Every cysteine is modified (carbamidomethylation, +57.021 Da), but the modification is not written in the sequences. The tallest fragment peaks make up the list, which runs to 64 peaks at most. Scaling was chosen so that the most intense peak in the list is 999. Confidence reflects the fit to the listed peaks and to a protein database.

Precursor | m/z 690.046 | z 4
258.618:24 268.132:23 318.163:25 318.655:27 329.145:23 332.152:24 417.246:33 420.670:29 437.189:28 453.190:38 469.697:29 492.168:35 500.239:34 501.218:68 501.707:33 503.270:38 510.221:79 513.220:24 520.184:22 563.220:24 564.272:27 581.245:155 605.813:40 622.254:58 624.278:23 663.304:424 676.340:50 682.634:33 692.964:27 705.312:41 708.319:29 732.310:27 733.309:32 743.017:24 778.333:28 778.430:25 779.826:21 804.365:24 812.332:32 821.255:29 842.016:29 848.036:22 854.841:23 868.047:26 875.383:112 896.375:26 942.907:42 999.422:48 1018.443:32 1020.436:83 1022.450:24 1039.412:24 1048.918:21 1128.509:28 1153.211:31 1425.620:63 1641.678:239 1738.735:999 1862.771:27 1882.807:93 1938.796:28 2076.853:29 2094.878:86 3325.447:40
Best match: AQRFCPDGSPSECHEHADCVLER (firm)
PTMs: only the fixed ones
Chemical formula: C111H169N37O40S3
Matched intensity: 65%
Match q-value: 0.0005
Species: Homo sapiens
Order taken from the database: A1-F4, G8-S9, S11-E12, C13-H14, H16-D18, C19-V20, L21-R23
Explained peaks:
329.145: int(GSPS)
332.152: b5++
417.246: y3
500.239: y8++
501.218: b9-H2O++
501.707: b9-NH3++
503.270: b4
510.221: b9++
520.184: int(FCPD)
624.278: y10-H2O++
663.304: b5
676.340: y5
812.332: y13-H2O++
875.383: b7
999.422: y17++
1039.412: y18-NH3++
1128.509: y9
1425.620: y11
1641.678: y13
1738.735: y14
1882.807: y16
2076.853: y18-H2O
2094.878: y18

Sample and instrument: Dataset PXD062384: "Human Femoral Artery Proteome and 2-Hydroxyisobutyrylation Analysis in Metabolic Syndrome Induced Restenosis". Material from Homo sapiens was analysed. Enzyme: trypsin. Acquisition instrument: timsTOF Pro. Multiply charged fragments may be listed at their singly charged m/z, since the data were charge-deconvoluted.